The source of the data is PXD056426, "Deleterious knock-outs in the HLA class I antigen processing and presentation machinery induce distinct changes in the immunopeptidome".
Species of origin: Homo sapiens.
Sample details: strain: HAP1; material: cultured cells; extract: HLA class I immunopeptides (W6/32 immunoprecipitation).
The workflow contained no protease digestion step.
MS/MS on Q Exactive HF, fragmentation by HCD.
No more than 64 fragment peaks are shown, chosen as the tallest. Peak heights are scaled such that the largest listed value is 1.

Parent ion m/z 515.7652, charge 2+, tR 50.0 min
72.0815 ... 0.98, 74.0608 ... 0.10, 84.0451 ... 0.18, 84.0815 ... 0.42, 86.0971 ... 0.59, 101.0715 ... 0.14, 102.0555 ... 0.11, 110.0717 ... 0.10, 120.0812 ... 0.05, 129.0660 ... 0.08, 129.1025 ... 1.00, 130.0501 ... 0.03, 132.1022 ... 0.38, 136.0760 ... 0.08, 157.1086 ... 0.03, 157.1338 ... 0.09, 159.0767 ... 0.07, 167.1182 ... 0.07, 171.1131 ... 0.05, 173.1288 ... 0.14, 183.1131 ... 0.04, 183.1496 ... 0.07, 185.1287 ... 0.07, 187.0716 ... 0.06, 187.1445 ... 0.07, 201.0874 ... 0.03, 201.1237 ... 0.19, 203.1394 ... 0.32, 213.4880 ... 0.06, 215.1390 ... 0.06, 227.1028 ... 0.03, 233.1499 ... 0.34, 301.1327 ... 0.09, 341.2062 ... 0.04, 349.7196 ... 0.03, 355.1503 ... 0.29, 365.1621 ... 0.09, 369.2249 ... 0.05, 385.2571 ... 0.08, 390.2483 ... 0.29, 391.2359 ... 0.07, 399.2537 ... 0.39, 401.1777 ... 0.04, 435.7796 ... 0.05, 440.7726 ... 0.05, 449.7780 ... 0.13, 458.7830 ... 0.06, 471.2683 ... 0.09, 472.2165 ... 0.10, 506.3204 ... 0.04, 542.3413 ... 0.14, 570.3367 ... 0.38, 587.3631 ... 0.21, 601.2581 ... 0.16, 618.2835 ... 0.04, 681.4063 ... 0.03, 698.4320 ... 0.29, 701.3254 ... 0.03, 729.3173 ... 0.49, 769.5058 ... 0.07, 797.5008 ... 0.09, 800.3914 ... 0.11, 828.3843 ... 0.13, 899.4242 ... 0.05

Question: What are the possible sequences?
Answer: REDAEQVAL
Certainty: 0.99

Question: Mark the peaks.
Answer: [(132.1022, "y1"), (203.1394, "y2"), (401.1777, "b3"), (472.2165, "b4"), (601.2581, "b5"), (301.1327, "b5 2+"), (729.3173, "b6"), (365.1621, "b6 2+"), (828.3843, "b7"), (899.4242, "b8"), (185.1287, "y2-H2O"), (701.3254, "a6"), (800.3914, "a7"), (72.0815, "imm. V"), (84.0451, "imm. E-H2O"), (86.0971, "imm. L/I"), (101.0715, "imm. Q"), (102.0555, "imm. E")]

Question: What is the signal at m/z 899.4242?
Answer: The ion observed at m/z 899.4242 is b8. It represents the first 8 residues (REDAEQVA), charge 1+.